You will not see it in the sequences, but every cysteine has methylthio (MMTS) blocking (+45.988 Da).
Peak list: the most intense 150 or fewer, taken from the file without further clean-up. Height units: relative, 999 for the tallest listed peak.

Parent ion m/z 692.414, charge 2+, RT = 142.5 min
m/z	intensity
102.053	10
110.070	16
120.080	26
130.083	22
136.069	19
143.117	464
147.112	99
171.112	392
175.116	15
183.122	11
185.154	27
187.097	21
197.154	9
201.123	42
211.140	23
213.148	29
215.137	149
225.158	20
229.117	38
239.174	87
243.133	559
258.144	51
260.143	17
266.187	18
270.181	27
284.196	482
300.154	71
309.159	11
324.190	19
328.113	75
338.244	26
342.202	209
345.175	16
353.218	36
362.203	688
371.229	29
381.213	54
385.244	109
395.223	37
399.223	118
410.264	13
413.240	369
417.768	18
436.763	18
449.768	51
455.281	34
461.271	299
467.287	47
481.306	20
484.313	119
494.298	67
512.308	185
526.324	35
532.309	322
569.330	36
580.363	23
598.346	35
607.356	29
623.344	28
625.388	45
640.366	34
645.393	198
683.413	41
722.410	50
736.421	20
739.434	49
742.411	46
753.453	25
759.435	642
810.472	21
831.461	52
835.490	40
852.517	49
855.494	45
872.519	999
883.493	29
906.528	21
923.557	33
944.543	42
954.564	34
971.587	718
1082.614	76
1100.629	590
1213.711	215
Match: GILEVLNLAVSQK 99%
Mods: none
Monoisotopic mass: 1382.8133 Da
Intensity explained: 86%
Bond coverage: 10 of 12
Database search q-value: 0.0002
Neutral mass: 1382.813 Da
Order not fixed by the main ion series: G1-I2, S11-Q12
Peak annotations: [(872.52, "y8"), (971.59, "y9"), (362.20, "y3"), (759.44, "y7"), (1100.63, "y10"), (243.13, "internal LE"), (284.20, "b3"), (143.12, "a2"), (171.11, "b2"), (413.24, "b4"), (532.31, "y5"), (461.27, "y4"), (1213.71, "y11"), (342.20, "internal LEV"), (645.39, "y6"), (512.31, "b5"), (215.14, "internal LE-CO"), (484.31, "a5"), (385.24, "a4"), (147.11, "y1"), (1082.61, "y10-H2O"), (494.30, "b5-H2O"), (258.14, "y2-NH3"), (722.41, "b7-NH3"), (852.52, "b8"), (739.43, "b7"), (742.41, "y7-NH3"), (855.49, "y8-NH3"), (625.39, "b6"), (201.12, "internal EV-CO"), (683.41, "p-H2O^2"), (835.49, "b8-NH3"), (229.12, "internal EV"), (954.56, "y9-NH3"), (923.56, "b9"), (607.36, "y11^2"), (371.23, "internal LAVS"), (906.53, "b9-NH3"), (324.19, "internal LEV-H2O"), (436.76, "y8^2"), (266.19, "b3-H2O"), (345.18, "y3-NH3")]

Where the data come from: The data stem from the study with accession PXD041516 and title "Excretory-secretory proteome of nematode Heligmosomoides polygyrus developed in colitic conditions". Source species: Heligmosomoides polygyrus bakeri. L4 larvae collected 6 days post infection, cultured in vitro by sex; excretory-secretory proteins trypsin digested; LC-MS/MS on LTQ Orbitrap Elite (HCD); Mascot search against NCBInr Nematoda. Experimental condition: material: excretory-secretory products; time: L4 stage (6 days post infection). Proteolysis was carried out with trypsin. Tandem mass spectra were obtained on LTQ Orbitrap Elite.